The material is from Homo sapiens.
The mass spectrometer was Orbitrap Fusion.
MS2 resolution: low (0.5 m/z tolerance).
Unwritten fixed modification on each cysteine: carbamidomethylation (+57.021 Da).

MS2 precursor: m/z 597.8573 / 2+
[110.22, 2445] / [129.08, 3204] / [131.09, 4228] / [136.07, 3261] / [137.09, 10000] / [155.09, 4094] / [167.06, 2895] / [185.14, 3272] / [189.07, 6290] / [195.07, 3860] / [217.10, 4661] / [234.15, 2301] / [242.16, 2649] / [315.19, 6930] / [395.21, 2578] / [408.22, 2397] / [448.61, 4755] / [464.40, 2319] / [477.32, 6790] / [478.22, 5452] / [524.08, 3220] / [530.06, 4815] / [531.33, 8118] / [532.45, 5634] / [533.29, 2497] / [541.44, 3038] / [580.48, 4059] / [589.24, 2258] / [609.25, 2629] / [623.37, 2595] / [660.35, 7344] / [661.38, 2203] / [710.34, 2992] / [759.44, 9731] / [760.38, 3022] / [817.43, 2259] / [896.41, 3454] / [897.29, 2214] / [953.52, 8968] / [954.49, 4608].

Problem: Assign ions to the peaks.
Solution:
155.09	y1
531.33	y4
660.35	y5
759.44	y6
896.41	y7
953.52	y8
477.32	y8^2+
541.44	y9^2+
242.16	b2
137.09	y1-18
408.22	a4
110.22	immonium H
661.38	y5 iso1
760.38	y6 iso1
897.29	y7 iso1
954.49	y8 iso1

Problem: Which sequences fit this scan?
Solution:
1. LQGHVEPLR(+10.01)K(+8.01): confident

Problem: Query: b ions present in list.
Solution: b2.